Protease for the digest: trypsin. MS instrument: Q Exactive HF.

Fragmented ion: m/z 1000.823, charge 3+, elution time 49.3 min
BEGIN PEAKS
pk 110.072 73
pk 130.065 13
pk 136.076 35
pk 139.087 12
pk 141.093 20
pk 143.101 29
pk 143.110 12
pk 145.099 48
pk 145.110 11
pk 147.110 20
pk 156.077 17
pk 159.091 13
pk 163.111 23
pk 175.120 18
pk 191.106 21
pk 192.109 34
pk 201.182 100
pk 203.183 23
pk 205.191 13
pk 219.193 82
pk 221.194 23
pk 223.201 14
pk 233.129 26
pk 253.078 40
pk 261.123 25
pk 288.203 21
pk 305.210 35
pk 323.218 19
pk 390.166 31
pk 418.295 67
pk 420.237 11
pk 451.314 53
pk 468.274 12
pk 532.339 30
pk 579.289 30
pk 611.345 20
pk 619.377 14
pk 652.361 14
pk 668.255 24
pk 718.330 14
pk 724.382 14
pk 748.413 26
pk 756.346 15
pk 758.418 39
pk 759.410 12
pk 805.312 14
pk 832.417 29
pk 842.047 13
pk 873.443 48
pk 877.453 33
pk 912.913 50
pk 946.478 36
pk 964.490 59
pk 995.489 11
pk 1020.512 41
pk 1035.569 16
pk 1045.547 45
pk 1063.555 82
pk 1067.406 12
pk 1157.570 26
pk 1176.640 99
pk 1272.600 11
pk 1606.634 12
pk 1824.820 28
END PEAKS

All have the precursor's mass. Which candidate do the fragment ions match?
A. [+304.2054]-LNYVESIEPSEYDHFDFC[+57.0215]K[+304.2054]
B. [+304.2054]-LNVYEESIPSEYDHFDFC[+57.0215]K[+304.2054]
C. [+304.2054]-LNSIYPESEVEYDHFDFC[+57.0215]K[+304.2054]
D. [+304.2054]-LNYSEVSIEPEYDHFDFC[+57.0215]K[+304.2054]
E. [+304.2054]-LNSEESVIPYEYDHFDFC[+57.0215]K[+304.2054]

Answer E: [+304.2054]-LNSEESVIPYEYDHFDFC[+57.0215]K[+304.2054]. b and y ions matched: 11 for A, 11 for B, 12 for C, 11 for D and 19 for E.

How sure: very high, 99%
Peak identities:
m/z 1176.640: b8
m/z 1063.555: b7
m/z 110.072: immonium H
m/z 418.295: b1
m/z 964.490: b6
m/z 451.314: y1
m/z 912.913: y11++
m/z 873.443: y4
m/z 1045.547: b7-H2O
m/z 1020.512: y5
m/z 758.418: y3
m/z 946.478: b6-H2O
m/z 305.210: intact tag
m/z 136.076: immonium Y
m/z 877.453: b5
m/z 390.166: int. PYE
m/z 532.339: b2
m/z 579.289: y6++
m/z 1824.820: y11
m/z 1157.570: y6
m/z 233.129: int. PY-CO
m/z 748.413: b4
m/z 261.123: int. PY
m/z 668.255: int. PYEYD
m/z 611.345: y2
m/z 619.377: b3
m/z 805.312: int. PYEYDH
m/z 718.330: y8++
m/z 1272.600: y7